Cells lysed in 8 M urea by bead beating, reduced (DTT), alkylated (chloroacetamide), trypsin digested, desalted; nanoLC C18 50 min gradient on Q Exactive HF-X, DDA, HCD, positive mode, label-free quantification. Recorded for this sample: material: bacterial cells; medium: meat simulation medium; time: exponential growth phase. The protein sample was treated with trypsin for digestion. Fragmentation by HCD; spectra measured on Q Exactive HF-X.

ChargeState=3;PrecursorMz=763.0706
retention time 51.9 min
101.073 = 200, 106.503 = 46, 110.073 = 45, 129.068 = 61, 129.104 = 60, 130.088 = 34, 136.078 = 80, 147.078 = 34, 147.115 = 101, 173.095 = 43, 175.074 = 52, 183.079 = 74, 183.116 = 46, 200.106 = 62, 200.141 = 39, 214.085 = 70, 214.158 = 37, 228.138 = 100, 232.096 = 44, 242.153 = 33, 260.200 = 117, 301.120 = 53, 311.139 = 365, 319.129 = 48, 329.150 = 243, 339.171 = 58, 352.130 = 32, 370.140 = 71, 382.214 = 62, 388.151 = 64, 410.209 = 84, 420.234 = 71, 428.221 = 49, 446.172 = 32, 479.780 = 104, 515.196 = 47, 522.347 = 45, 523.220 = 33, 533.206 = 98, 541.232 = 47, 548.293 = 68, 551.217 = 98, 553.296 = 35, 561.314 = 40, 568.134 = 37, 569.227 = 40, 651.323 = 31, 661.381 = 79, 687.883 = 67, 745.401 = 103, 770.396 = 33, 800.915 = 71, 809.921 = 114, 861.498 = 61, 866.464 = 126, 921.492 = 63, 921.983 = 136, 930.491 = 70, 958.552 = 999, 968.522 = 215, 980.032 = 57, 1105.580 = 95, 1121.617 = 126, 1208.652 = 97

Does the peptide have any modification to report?
Yes, list deamidation on N8.

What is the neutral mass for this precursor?
Neutral mass = 3 × (m/z − 1.00728) = 2286.190 Da.

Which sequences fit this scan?
EAQVQIEN[Deamidated]GLVHPAYDYVLK
ID confidence: near certain
Could also be: -

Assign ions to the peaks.
311.14 -> b3-18 | 329.15 -> b3 | 968.52 -> y8 | 101.07 -> immonium Q | 921.98 -> y16-17^2 | 866.46 -> y15^2 | 260.20 -> y2 | 809.92 -> y14^2 | 745.40 -> y13^2 | 147.12 -> y1 | 228.14 -> QV internal | 1105.58 -> y9 | 410.21 -> b4-18 | 136.08 -> immonium Y | 183.08 -> b2-18 | 800.92 -> y14-18^2 | 930.49 -> y16^2 | 687.88 -> y12^2 | 921.49 -> y16-18^2 | 200.11 -> AQ internal | 129.10 -> y1-18 | 980.03 -> y17^2 | 428.22 -> b4 | 110.07 -> immonium H | 173.10 -> a2 | 200.14 -> QV-28 internal | 214.16 -> QI-28 internal | 553.30 -> y9^2 | 130.09 -> y1-17 | 242.15 -> QI internal

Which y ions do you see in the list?
y1, y2, y8, y9, y12, y13, y14, y15, y16 and y17.

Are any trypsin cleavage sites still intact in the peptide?
There are none.

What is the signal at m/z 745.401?
The identity of the m/z 745.401 peak is y13^2: the last 13 residues (NGLVHPAYDYVLK), charge 2+.

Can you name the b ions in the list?
b3 and b4.